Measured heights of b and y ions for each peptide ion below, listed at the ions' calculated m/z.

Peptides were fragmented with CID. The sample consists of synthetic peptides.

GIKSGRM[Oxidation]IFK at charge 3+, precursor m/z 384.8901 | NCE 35
147.113 0.05 y1 / 171.113 0.06 b2 / 204.136 0.01 y3(2+) / 222.134 0.01 b5(2+) / 294.181 0.02 y2
299.208 0.01 b3 / 300.185 0.01 b6(2+) / 355.705 0.01 y5(2+) / 373.703 0.13 b7(2+) / 407.265 0.01 y3
427.731 0.41 y7(2+) / 430.245 0.03 b8(2+) / 443.261 0.01 b5 / 491.779 1.00 y8(2+) / 503.779 0.12 b9(2+)
548.321 0.01 y9(2+) / 554.301 0.01 y4 / 599.362 0.01 b6 / 710.402 0.01 y5 / 746.398 0.01 b7
767.423 0.01 y6 / 854.455 0.01 y7 / 859.482 0.01 b8

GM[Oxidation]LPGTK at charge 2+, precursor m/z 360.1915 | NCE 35
147.113 0.08 y1 / 201.621 0.33 y4(2+) / 205.064 0.50 b2 / 248.160 0.02 y2 / 258.163 0.02 y5(2+)
305.182 0.07 y3 / 318.148 0.38 b3 / 331.681 0.24 y6(2+) / 402.235 0.83 y4 / 415.201 0.03 b4
472.222 0.03 b5 / 515.319 1.00 y5 / 573.270 0.06 b6 / 662.354 0.01 y6

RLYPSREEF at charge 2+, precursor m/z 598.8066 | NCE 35
270.192 0.05 b2 / 295.129 0.11 y2 / 309.174 0.01 b5(2+) / 334.156 0.01 y5(2+) / 387.224 0.19 b6(2+)
424.171 0.04 y3 / 433.256 0.27 b3 / 464.214 0.06 y7(2+) / 516.267 0.78 b8(2+) / 520.756 0.11 y8(2+)
530.309 0.04 b4 / 580.273 1.00 y4 / 617.341 0.04 b5 / 667.305 0.01 y5 / 764.357 0.09 y6
773.442 0.21 b6 / 902.484 0.11 b7 / 927.421 0.07 y7 / 1031.527 0.07 b8 / 1040.505 0.08 y8

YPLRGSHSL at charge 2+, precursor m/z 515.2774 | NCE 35
219.134 0.09 y2 / 222.116 0.01 y4(2+) / 261.123 0.02 b2 / 265.658 0.01 b4(2+) / 294.169 0.01 b5(2+)
328.677 0.01 y6(2+) / 337.685 0.01 b6(2+) / 356.193 0.03 y3 / 374.207 0.01 b3 / 385.219 0.02 y7(2+)
406.214 0.46 b7(2+) / 433.746 0.32 y8(2+) / 443.225 0.01 y4 / 449.730 1.00 b8(2+) / 500.246 0.04 y5
530.309 0.04 b4 / 587.330 0.01 b5 / 656.347 0.04 y6 / 674.362 0.05 b6 / 769.432 0.07 y7
811.421 0.21 b7 / 866.484 0.03 y8 / 898.453 0.01 b8

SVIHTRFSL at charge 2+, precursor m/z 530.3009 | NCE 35
187.108 0.09 b2 / 219.129 0.02 b4(2+) / 219.134 0.02 y2 / 269.653 0.01 b5(2+) / 300.192 0.04 b3
312.179 0.01 y5(2+) / 347.703 0.05 b6(2+) / 366.202 0.02 y3 / 380.709 0.56 y6(2+) / 421.238 0.10 b7(2+)
437.251 1.00 b4 / 464.754 0.31 b8(2+) / 486.785 0.05 y8(2+) / 522.303 0.11 y4 / 538.298 0.02 b5
623.351 0.50 y5 / 694.399 0.08 b6 / 760.410 0.49 y6 / 841.468 0.05 b7 / 873.494 0.15 y7
928.500 0.01 b8 / 972.562 0.01 y8

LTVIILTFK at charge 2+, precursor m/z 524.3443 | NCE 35
147.113 0.01 y1 / 215.139 0.23 b2 / 254.660 0.01 y4(2+) / 294.181 0.05 y2 / 311.202 0.01 y5(2+)
314.207 0.07 b3 / 395.229 0.23 y3 / 417.278 0.14 y7(2+) / 427.292 0.15 b4 / 467.802 0.02 y8(2+)
508.313 0.23 y4 / 540.376 0.08 b5 / 621.397 0.41 y5 / 653.460 0.11 b6 / 734.481 0.58 y6
754.507 0.02 b7 / 833.549 1.00 y7 / 901.576 0.01 b8 / 934.597 0.08 y8

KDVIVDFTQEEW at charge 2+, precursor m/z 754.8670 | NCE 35
244.129 0.05 b2 / 334.140 0.04 y2 / 343.198 0.10 b3 / 409.226 0.01 b7(2+) / 456.282 0.25 b4
463.182 0.06 y3 / 523.779 0.01 b9(2+) / 555.350 1.00 b5 / 588.301 0.07 b10(2+) / 591.241 0.13 y4
652.822 0.25 b11(2+) / 670.377 0.31 b6 / 692.289 0.37 y5 / 817.445 0.56 b7 / 839.357 0.21 y6
918.493 0.25 b8 / 954.384 0.62 y7 / 1046.552 0.26 b9 / 1053.452 0.30 y8 / 1166.536 0.09 y9
1175.594 0.30 b10 / 1265.605 0.01 y10 / 1304.637 0.62 b11 / 1380.632 0.01 y11

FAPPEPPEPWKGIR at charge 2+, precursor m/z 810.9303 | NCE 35
288.203 0.01 y2 / 316.166 0.01 b3 / 345.224 0.01 y3 / 413.218 0.01 b4 / 443.251 0.01 y7(2+)
473.319 0.01 y4 / 491.777 0.01 y8(2+) / 540.303 0.03 y9(2+) / 542.261 0.02 b5 / 604.825 0.01 y10(2+)
638.822 0.01 b11(2+) / 639.314 0.01 b6 / 653.351 0.01 y11(2+) / 659.399 0.01 y5 / 667.332 0.01 b12(2+)
701.878 1.00 y12(2+) / 736.366 0.01 b7 / 737.396 0.02 y13(2+) / 756.452 0.02 y6 / 865.409 0.01 b8
885.494 0.01 y7 / 962.462 0.01 b9 / 982.547 0.01 y8 / 1079.600 0.11 y9 / 1148.541 0.01 b10
1208.642 0.01 y10 / 1276.636 0.01 b11 / 1305.695 0.03 y11 / 1333.658 0.01 b12 / 1402.748 0.01 y12
1446.742 0.01 b13 / 1473.785 0.01 y13

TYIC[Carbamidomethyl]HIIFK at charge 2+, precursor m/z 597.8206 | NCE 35
265.118 0.36 b2 / 294.181 0.21 y2 / 329.208 0.01 y5(2+) / 338.150 0.02 b5(2+) / 378.202 0.08 b3
394.692 0.01 b6(2+) / 407.265 0.17 y3 / 409.223 0.05 y6(2+) / 451.234 0.02 b7(2+) / 465.765 0.82 y7(2+)
520.349 0.14 y4 / 524.768 0.05 b8(2+) / 538.233 0.07 b4 / 547.297 0.24 y8(2+) / 657.408 0.34 y5
675.292 0.07 b5 / 788.376 0.23 b6 / 817.439 0.87 y6 / 901.460 0.34 b7 / 930.523 1.00 y7
1048.528 0.20 b8 / 1093.586 0.01 y8